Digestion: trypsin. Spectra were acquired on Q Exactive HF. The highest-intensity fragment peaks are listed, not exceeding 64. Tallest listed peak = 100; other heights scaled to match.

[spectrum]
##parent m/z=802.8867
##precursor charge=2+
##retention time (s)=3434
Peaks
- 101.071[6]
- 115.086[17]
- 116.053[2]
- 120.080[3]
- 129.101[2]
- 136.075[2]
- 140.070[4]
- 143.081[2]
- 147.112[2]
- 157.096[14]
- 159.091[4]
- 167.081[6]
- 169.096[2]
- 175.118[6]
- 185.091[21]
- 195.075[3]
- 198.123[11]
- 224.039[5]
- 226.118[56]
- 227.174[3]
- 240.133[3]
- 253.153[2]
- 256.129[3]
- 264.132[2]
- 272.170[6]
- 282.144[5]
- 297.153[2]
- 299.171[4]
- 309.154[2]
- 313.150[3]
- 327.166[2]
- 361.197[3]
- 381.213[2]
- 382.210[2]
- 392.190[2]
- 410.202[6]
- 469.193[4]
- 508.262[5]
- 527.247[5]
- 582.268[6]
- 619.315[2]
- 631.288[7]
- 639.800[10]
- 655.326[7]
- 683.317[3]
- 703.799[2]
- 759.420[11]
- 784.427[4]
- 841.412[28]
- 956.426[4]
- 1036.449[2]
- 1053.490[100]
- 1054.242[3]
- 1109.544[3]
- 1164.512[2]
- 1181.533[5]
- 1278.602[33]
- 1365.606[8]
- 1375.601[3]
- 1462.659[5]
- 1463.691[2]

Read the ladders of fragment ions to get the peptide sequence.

For precursor m/z 802.8867 and charge 2+: neutral mass 1603.759 Da.

The y ladder begins at 19.018 (water plus a proton) and is read from the C-terminus:
y1 175.118: +156.100 = R
y2 361.197: +186.079 = W
y3 508.262: +147.065 = F
y4 655.326: +147.064 = F
y5 841.412: +186.086 = W
y6 956.426: +115.014 = D
y7 1053.490: +97.064 = P
y8 1181.533: +128.043 = Q
y9 1278.602: +97.069 = P
MH+ - last y ion: 326.16 = unidentified residues

b ions, from the N-terminus, starting at a proton (1.007):
b2 143.081: +142.074 = a mass that would fit A + A
b3 240.133: +97.052 = P
b4 327.166: +87.033 = S

Sequence with mass gaps: [142.074 Da]PSPQPDWFFWR.

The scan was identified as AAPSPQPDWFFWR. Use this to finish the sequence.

142.074 = AA (calculated 142.074)
Its calculated mass is 1603.757 Da, and the precursor gives 1603.759.

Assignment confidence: near certain
Matched peaks: 1053.490 [y7], 226.118 [int(PQ)], 1278.602 [y9], 841.412 [y5], 185.091 [int(PS)], 115.086 [a2], 157.096 [int(PS-CO)], 198.123 [int(PQ-CO)], 639.800 [y9 2+], 655.326 [y4], 631.288 [y9-NH3 2+], 175.118 [y1], 410.202 [int(PSPQ)], 167.081 [int(PS-H2O)], 101.071 [imm. Q], 582.268 [y8-H2O 2+], 527.247 [y7 2+], 282.144 [int(PSP)], 508.262 [y3], 1181.533 [y8], 956.426 [y6], 299.171 [a4], 159.091 [imm. W], 361.197 [y2], 313.150 [int(SPQ)], 683.317 [y10 2+], 240.133 [b3], 256.129 [int(APS)], 120.080 [imm. F], 1164.512 [y8-NH3], 169.096 [int(AP)], 143.081 [b2], 1036.449 [y7-NH3], 327.166 [b4], 264.132 [int(PSP-H2O)], 309.154 [b4-H2O]